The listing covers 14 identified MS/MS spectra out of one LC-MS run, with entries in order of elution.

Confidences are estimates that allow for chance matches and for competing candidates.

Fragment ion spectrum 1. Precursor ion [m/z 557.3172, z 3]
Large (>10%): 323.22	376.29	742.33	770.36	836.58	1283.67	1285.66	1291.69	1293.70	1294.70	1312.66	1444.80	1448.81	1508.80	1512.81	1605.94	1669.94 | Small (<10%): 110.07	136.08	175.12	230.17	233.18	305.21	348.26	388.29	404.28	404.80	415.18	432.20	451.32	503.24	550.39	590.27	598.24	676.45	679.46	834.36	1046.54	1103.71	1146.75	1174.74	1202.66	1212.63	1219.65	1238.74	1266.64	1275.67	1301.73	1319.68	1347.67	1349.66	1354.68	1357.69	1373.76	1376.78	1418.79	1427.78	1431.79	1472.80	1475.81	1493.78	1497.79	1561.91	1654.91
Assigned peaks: 175.12 = y1; 305.21 = cleaved tag; 376.29 = a1; 404.28 = b1; 415.18 = y3-NH3; 432.20 = y3; 503.24 = y4; 590.27 = y5; 770.36 = y7-CH4SO; 834.36 = y7; 836.58 = b2; 1103.71 = b5-CH4SO; 1174.74 = b6-CH4SO; 1202.66 = y8-CH4SO; 1238.74 = b6; 1669.94 = precursor
Proposed sequence: [TMTpro]-VK[TMTpro]PM[Oxidation]SAPC[Carbamidomethyl]R [strong, 90%]

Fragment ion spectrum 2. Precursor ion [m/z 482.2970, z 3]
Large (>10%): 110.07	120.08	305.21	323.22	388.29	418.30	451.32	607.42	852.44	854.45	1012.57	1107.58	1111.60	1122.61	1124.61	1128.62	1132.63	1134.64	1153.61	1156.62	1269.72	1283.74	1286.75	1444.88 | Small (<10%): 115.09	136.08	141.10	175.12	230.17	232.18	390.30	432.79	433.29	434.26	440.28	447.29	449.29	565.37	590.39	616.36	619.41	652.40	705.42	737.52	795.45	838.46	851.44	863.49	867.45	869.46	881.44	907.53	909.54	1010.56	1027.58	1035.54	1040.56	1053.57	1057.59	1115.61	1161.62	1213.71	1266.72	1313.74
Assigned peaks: 120.08 = imm(F); 305.21 = cleaved tag; 390.30 = a1; 418.30 = b1; 451.32 = y1; 565.37 = b2; 590.39 = y2-NH3; 607.42 = y2; 652.40 = b3; 705.42 = b4-H2O; 838.46 = b5; 863.49 = y5-NH3; 1010.56 = y6-NH3; 1027.58 = y6; 1444.88 = precursor
Proposed sequence: [TMTpro]-LFSADRK[TMTpro] [strong, 90%]

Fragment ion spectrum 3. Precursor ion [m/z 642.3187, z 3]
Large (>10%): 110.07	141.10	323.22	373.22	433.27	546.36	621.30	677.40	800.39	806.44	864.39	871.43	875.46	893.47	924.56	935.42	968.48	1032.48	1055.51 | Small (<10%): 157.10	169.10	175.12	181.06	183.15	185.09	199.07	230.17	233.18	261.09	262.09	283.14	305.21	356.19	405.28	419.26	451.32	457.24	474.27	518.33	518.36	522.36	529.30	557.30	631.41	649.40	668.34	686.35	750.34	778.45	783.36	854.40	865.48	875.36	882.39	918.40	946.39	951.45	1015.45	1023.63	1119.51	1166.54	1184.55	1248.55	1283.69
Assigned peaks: 141.10 = internal PA-CO; 157.10 = internal SP-CO; 169.10 = internal PA; 175.12 = y1; 185.09 = internal SP; 261.09 = internal ME; 283.14 = internal PAN; 305.21 = cleaved tag; 356.19 = y3-NH3; 373.22 = y3; 405.28 = a1; 433.27 = b1; 457.24 = y4-NH3; 474.27 = y4; 518.36 = a2; 546.36 = b2; 557.30 = y5-CH4SO; 621.30 = y5; 649.40 = a3; 677.40 = b3; 686.35 = y6-CH4SO; 750.34 = y6; 778.45 = a4; 800.39 = y7-CH4SO; 806.44 = b4; 864.39 = y7; 865.48 = a5; 871.43 = y8-CH4SO; 875.46 = b5-H2O; 893.47 = b5; 918.40 = y8-NH3; 935.42 = y8; 968.48 = y9-CH4SO; 1015.45 = y9-NH3; 1032.48 = y9; 1055.51 = y10-CH4SO; 1119.51 = y10; 1184.55 = y11-CH4SO; 1248.55 = y11
Proposed sequence: [TMTpro]-QLMESPANEM[Oxidation]TPTR [very strong, 99%]

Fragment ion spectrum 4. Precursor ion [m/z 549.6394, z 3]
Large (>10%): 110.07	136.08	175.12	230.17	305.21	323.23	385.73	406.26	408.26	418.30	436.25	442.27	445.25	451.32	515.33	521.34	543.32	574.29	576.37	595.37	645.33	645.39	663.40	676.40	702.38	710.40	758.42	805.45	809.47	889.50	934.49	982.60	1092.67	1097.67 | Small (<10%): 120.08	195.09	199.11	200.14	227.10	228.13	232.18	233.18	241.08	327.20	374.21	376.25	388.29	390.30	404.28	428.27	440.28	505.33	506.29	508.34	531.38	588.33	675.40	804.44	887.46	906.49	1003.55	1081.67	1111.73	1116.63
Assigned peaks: 175.12 = y1; 305.21 = cleaved tag; 374.21 = y4; 404.28 = b1; 445.25 = y5; 505.33 = b2; 574.29 = y6; 576.37 = b3; 645.33 = y7; 645.39 = b4-H2O; 663.40 = b4; 758.42 = y8; 887.46 = y9; 889.50 = b6
Proposed sequence: [TMTpro]-VTASPELAEAAAGR [strong, 90%]

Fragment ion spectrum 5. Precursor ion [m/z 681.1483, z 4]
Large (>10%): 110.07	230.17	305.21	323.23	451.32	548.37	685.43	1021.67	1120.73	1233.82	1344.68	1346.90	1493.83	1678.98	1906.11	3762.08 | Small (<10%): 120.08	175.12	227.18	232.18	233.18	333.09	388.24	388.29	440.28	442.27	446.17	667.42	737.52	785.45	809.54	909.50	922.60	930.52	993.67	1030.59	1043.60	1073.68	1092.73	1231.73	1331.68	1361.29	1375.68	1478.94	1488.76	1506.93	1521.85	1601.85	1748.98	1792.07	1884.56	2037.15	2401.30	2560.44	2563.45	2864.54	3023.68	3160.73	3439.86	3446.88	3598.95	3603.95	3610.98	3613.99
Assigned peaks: 110.07 = imm(H); 227.18 = internal LL; 305.21 = cleaved tag; 333.09 = internal C[Carbamidomethyl]GD; 446.17 = internal LC[Carbamidomethyl]GD; 451.32 = y1; 548.37 = y2; 667.42 = y3-H2O; 685.43 = y3; 737.52 = b1; 922.60 = b3; 930.52 = y5; 993.67 = a4; 1021.67 = b4; 1043.60 = y6; 1092.73 = a5; 1120.73 = b5; 1233.82 = b6; 1346.90 = b7; 1361.29 = precursor++; 1375.68 = y9; 1478.94 = a8; 1488.76 = y10; 1506.93 = b8; 1601.85 = y11; 1678.98 = b10; 1792.07 = b11; 1906.11 = b12; 2037.15 = b13
Proposed sequence: [TMTpro]-K[TMTpro]ANVVLLC[Carbamidomethyl]GDLNMHPK[TMTpro] [very strong, 99%]

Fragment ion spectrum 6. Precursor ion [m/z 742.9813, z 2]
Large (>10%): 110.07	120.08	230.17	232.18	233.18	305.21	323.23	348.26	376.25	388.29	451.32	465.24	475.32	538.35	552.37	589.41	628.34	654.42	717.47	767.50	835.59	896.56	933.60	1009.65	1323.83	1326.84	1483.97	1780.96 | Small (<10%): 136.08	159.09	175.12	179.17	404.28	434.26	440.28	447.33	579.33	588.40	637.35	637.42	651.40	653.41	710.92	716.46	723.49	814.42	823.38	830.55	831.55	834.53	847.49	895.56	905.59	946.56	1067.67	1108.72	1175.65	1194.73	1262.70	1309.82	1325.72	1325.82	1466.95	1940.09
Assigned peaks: 305.21 = cleaved tag; 451.32 = y1; 552.37 = y2; 834.53 = b5; 933.60 = b6; 1067.67 = y7
Proposed sequence: [TMTpro]-ITTTLVTK[TMTpro] [strong, 85%]

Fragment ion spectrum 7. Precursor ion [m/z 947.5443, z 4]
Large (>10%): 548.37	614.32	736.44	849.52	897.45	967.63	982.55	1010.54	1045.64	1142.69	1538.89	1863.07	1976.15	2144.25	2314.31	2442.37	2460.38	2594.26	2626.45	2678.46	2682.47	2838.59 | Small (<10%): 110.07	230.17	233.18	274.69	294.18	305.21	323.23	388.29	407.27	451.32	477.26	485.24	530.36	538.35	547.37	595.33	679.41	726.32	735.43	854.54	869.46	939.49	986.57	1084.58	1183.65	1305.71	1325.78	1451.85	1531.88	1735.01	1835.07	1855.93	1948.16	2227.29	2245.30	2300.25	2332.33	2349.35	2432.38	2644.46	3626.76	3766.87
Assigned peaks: 110.07 = imm(H); 274.69 = y2++; 294.18 = internal PPV; 305.21 = cleaved tag; 407.27 = internal PPVL; 451.32 = y1; 477.26 = b2; 485.24 = internal PATSQ; 530.36 = y2-H2O; 548.37 = y2; 595.33 = internal PPVLGM; 614.32 = b3; 679.41 = y3; 736.44 = y4; 849.52 = y5; 854.54 = internal PK[TMTpro]PVQ; 869.46 = a5; 897.45 = b5; 967.63 = internal PK[TMTpro]PVQI; 982.55 = a6; 1010.54 = b6; 1045.64 = y7; 1142.69 = y8; 1538.89 = y23++
Proposed sequence: [TMTpro]-GDHPWIPK[TMTpro]PVQIPATSQPSPPVLGMPK[TMTpro] [strong, 90%]

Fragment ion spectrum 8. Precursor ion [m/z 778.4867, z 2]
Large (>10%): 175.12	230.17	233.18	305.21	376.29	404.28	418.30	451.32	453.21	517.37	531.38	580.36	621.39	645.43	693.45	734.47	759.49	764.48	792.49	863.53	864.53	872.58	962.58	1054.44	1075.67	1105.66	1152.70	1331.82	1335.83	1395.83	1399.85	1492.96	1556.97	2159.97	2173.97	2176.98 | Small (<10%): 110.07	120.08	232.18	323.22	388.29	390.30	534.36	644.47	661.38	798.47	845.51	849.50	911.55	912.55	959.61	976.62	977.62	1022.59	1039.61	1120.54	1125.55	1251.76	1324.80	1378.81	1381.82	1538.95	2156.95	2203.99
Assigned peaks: 120.08 = imm(F); 305.21 = cleaved tag; 376.29 = a1; 404.28 = b1; 451.32 = y1; 517.37 = b2; 580.36 = y2; 645.43 = b3; 693.45 = y3; 764.48 = y4; 792.49 = b4; 863.53 = b5; 864.53 = b5 isotope; 911.55 = y5; 976.62 = b6; 1022.59 = y6-NH3; 1039.61 = y6; 1105.66 = b7; 1152.70 = y7
Proposed sequence: [TMTpro]-VLQFALEK[TMTpro] [very strong, 99%]

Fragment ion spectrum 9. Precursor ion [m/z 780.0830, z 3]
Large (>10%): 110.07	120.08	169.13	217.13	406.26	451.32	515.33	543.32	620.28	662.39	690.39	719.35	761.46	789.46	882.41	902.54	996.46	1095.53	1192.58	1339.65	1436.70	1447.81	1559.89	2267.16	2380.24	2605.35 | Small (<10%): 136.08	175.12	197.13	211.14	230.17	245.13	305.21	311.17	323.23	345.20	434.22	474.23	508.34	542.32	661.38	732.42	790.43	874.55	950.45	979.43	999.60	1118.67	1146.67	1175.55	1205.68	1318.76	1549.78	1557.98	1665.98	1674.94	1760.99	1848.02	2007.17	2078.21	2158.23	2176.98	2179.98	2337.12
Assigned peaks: 110.07 = imm(H); 120.08 = imm(F); 136.08 = imm(Y); 169.13 = internal PV-CO; 175.12 = y1; 197.13 = internal PV; 211.14 = internal LP; 217.13 = internal PF-CO; 245.13 = internal PF; 305.21 = cleaved tag; 311.17 = internal PVN; 406.26 = b1; 434.22 = y3; 474.23 = internal PVNY; 515.33 = a2; 543.32 = b2; 620.28 = y5; 662.39 = a3; 690.39 = b3; 719.35 = y6; 761.46 = a4; 789.46 = b4; 874.55 = a5; 882.41 = y7; 902.54 = b5; 979.43 = y8-NH3; 996.46 = y8; 999.60 = b6; 1095.53 = y9; 1118.67 = a7; 1146.67 = b7; 1175.55 = y10-NH3; 1192.58 = y10; 1339.65 = y11; 1436.70 = y12; 1549.78 = y13
Proposed sequence: [TMTpro]-THFVLPFPVNYVGEC[Carbamidomethyl]VR [very strong, 99%]

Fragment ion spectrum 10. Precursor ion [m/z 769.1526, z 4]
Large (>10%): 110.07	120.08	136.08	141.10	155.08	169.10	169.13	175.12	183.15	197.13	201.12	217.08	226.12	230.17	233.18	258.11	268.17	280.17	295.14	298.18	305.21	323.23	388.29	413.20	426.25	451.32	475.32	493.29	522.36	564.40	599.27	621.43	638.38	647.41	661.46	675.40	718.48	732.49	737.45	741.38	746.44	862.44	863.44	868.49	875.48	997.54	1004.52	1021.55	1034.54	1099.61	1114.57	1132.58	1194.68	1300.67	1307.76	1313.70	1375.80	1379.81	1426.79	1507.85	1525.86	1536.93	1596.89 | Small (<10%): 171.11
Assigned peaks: 136.08 = imm(Y); 280.17 = internal TPV-H2O; 298.18 = internal TPV; 305.21 = cleaved tag; 413.20 = internal DTPV; 451.32 = y1; 475.32 = b2; 564.40 = y2; 599.27 = internal PVTDAD; 638.38 = b3; 661.46 = y3; 732.49 = y4; 737.45 = b4; 868.49 = b5; 997.54 = b6
Proposed sequence: [TMTpro]-GIYVMESDDTPVTDADLSQAPIK[TMTpro] [strong, 90%]

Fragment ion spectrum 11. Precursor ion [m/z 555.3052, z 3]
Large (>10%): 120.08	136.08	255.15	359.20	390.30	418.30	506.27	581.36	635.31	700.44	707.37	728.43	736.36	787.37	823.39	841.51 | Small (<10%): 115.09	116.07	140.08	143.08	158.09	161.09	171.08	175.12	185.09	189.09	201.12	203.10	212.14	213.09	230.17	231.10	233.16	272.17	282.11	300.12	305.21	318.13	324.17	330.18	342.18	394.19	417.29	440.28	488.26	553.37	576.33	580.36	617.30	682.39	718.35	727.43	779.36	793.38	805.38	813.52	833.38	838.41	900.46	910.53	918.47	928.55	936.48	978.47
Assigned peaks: 120.08 = imm(F); 136.08 = imm(Y); 158.09 = y1-NH3; 161.09 = internal ST-CO; 171.08 = internal ST-H2O; 175.12 = y1; 185.09 = internal SP; 189.09 = internal ST; 201.12 = internal LS; 203.10 = internal TE-CO; 213.09 = internal TE-H2O; 231.10 = internal TE; 255.15 = y2-NH3; 272.17 = y2; 300.12 = internal STE-H2O; 305.21 = cleaved tag; 318.13 = internal STE; 342.18 = y3-NH3; 359.20 = y3; 390.30 = a1; 418.30 = b1; 488.26 = y4-H2O; 506.27 = y4; 553.37 = a2; 581.36 = b2; 617.30 = y5-H2O; 635.31 = y5; 700.44 = a3; 718.35 = y6-H2O; 728.43 = b3; 736.36 = y6; 805.38 = y7-H2O; 813.52 = a4; 823.39 = y7; 841.51 = b4; 910.53 = b5-H2O; 918.47 = y8-H2O; 928.55 = b5; 936.48 = y8
Proposed sequence: [TMTpro]-IYFLSTEFSPR [very strong, 99%]

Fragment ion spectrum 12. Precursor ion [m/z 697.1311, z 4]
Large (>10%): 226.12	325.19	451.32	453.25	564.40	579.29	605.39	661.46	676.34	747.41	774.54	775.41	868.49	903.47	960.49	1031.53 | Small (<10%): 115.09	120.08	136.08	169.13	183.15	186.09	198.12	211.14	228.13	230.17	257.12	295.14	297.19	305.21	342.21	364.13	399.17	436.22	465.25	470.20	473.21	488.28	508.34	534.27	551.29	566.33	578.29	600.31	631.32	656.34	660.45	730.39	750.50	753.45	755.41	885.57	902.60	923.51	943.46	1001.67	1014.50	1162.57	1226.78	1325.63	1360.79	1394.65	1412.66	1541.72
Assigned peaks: 120.08 = imm(F); 136.08 = imm(Y); 183.15 = internal LP-CO; 186.09 = internal QG; 198.12 = internal PQ-CO; 211.14 = internal LP; 226.12 = internal PQ; 228.13 = internal VQ; 257.12 = internal QGA; 305.21 = cleaved tag; 325.19 = internal PVQ; 451.32 = y1; 453.25 = internal PQVQ; 465.25 = b1; 551.29 = a2; 564.40 = y2; 566.33 = internal PQVQL; 579.29 = b2; 661.46 = y3; 676.34 = b3; 747.41 = a4; 774.54 = y4; 775.41 = b4; 885.57 = y5-NH3; 902.60 = y5; 903.47 = b5; 943.46 = b6-NH3; 960.49 = b6; 1001.67 = y6; 1014.50 = b7-NH3; 1031.53 = b7; 1162.57 = b8; 1226.78 = y8; 1325.63 = b9; 1394.65 = b10-H2O; 1412.66 = b10; 1541.72 = b11-H2O
Proposed sequence: [TMTpro]-C[Carbamidomethyl]NPVQGAMYSFPQVQLPLK[TMTpro] [very strong, 99%]
Likely interfering peptide: [TMTpro]-MYGVLPWNAFPGK[TMTpro] (3+), giving 508.34 = y2; 605.39 = y3; 656.34 = b3; 755.41 = b4; 868.49 = b5

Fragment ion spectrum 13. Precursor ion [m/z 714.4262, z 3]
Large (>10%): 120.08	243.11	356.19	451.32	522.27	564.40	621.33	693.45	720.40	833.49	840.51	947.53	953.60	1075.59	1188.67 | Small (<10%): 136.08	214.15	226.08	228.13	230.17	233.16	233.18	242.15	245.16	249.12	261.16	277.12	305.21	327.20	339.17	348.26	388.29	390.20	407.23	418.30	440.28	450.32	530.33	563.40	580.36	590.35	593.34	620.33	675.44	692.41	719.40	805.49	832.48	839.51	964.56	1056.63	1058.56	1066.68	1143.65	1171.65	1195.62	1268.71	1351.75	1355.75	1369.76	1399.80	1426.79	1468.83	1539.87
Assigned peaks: 120.08 = imm(F); 214.15 = internal QL-CO; 228.13 = internal LN; 233.16 = internal LF-CO; 242.15 = internal QL; 243.11 = internal NQ; 249.12 = internal FE-CO; 261.16 = internal LF; 277.12 = internal FE; 305.21 = cleaved tag; 327.20 = internal VLN; 356.19 = internal LNQ; 390.20 = internal LFE; 451.32 = y1; 522.27 = b2; 564.40 = y2; 593.34 = a3; 621.33 = b3; 675.44 = y3-H2O; 692.41 = a4; 693.45 = y3; 720.40 = b4; 805.49 = a5; 833.49 = b5; 840.51 = y4; 947.53 = b6; 953.60 = y5; 1058.56 = b7-NH3; 1066.68 = y6; 1075.59 = b7; 1171.65 = b8-NH3; 1188.67 = b8
Proposed sequence: [TMTpro]-GC[Carbamidomethyl]VVLNQLLFELK[TMTpro] [very strong, 99%]

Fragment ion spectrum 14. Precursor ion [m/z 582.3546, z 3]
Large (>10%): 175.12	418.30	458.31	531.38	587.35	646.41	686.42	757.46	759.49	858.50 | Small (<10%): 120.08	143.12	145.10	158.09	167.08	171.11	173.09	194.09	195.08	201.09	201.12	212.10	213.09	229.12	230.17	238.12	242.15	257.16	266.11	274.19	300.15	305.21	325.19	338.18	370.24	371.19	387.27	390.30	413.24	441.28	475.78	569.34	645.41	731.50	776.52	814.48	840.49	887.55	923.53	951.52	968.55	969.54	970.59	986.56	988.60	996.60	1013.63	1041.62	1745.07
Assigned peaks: 143.12 = internal AV-CO; 145.10 = internal TA-CO; 158.09 = y1-NH3; 171.11 = internal AV; 173.09 = internal TA; 175.12 = y1; 201.09 = internal EA; 201.12 = internal LD-CO; 229.12 = internal LD; 242.15 = internal LQ; 257.16 = y2-NH3; 274.19 = y2; 300.15 = internal AVE; 305.21 = cleaved tag; 370.24 = y3-NH3; 371.19 = internal AVEA; 387.27 = y3; 390.30 = a1; 413.24 = internal VEAL; 418.30 = b1; 441.28 = y4-NH3; 458.31 = y4; 531.38 = b2; 569.34 = y5-H2O; 587.35 = y5; 646.41 = b3; 686.42 = y6; 731.50 = a4; 757.46 = y7; 759.49 = b4; 840.49 = y8-H2O; 858.50 = y8; 887.55 = b5; 968.55 = y9-H2O; 969.54 = y9-NH3; 970.59 = b6-H2O; 986.56 = y9; 988.60 = b6; 1041.62 = b7-H2O
Proposed sequence: [TMTpro]-ILDLQTAVEALVR [very strong, 99%]

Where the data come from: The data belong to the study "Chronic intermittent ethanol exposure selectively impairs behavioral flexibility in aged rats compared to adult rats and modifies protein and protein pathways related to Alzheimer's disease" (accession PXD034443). The biological source of the sample is Rattus norvegicus. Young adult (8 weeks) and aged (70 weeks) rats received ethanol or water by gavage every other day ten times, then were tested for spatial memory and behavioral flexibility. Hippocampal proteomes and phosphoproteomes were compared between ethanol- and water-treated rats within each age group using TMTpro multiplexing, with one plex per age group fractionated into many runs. Recorded for this sample: material: hippocampus; time: aged (70 weeks old at start); tmt mix: ethanol gavage and water gavage rats; fraction: 18. Enzyme: trypsin. Acquisition was done on Q Exactive HF.